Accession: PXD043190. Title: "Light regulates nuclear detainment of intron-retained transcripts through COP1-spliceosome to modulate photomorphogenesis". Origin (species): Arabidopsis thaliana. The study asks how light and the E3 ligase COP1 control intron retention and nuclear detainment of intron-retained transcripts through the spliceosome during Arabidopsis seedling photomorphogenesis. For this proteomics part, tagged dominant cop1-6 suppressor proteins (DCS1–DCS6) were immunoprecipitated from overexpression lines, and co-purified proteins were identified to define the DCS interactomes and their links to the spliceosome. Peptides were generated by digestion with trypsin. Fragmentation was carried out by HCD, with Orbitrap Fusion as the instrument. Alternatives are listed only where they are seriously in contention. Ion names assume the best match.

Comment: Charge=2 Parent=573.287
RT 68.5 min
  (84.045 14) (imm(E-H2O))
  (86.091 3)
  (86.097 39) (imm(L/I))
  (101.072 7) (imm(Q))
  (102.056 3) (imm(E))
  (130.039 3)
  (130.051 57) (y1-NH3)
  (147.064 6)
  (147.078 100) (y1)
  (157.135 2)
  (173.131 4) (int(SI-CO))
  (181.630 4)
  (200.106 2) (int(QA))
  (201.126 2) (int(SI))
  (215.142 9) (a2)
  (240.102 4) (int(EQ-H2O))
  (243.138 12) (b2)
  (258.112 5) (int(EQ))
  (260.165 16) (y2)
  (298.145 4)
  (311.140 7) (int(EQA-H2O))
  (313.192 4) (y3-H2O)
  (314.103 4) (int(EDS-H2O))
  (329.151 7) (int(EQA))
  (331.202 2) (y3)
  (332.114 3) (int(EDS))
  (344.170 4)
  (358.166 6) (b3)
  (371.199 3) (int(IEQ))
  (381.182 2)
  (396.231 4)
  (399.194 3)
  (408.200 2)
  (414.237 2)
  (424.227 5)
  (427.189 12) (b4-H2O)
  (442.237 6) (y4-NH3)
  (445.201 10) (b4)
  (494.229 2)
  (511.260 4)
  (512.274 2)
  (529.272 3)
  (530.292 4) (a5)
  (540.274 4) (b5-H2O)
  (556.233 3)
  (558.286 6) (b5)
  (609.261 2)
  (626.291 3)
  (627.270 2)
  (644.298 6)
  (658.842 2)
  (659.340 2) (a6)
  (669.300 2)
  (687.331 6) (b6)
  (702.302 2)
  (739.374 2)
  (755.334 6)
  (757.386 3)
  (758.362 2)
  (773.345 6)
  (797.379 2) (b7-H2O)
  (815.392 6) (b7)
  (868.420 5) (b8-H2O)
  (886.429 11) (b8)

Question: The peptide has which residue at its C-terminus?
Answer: Q (glutamine).

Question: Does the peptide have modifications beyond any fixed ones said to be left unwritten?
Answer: No.

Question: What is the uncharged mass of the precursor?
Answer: With 1.00728 as the proton mass, (m/z − 1.00728) × 2 = 1144.559 Da.

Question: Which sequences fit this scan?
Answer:
1. IEDSIEQAIQ (confident)

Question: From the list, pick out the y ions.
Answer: y1, y2 and y3.

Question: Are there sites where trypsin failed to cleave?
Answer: Zero.

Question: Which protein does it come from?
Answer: Heat shock 70 kDa protein 1 (HSP70-1, P22953), residues 576 to 585 (other genes whose proteins hold it: 1).